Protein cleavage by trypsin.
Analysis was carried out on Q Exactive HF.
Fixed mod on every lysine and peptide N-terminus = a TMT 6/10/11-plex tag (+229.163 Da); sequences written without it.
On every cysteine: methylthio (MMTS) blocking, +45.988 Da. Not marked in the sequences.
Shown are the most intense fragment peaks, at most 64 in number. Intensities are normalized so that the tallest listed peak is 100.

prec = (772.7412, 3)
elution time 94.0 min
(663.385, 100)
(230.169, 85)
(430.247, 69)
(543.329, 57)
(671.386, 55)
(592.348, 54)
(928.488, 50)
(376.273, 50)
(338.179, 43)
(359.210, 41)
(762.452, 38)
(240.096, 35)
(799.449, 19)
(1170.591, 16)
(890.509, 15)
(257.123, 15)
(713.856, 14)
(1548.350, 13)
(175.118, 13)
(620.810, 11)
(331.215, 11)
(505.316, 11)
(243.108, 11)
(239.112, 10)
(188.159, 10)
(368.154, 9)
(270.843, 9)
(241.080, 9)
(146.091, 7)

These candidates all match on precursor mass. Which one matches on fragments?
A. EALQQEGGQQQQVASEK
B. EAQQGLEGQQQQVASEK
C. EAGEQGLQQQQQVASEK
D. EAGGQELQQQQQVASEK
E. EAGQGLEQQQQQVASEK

A, namely EALQQEGGQQQQVASEK. Series b and y, matched ions: 13 for A, 9 for B, 9 for C, 9 for D and 9 for E.

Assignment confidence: 99%
Ions assigned: 230.169 -> whole tag, 243.108 -> internal GGQ, 257.123 -> internal QQ, 331.215 -> a(1), 359.210 -> b(1), 376.273 -> y(1), 430.247 -> b(2), 505.316 -> y(2), 543.329 -> b(3), 592.348 -> y(3), 663.385 -> y(4), 671.386 -> b(4), 762.452 -> y(5), 799.449 -> b(5), 890.509 -> y(6), 928.488 -> b(6), 1170.591 -> b(9)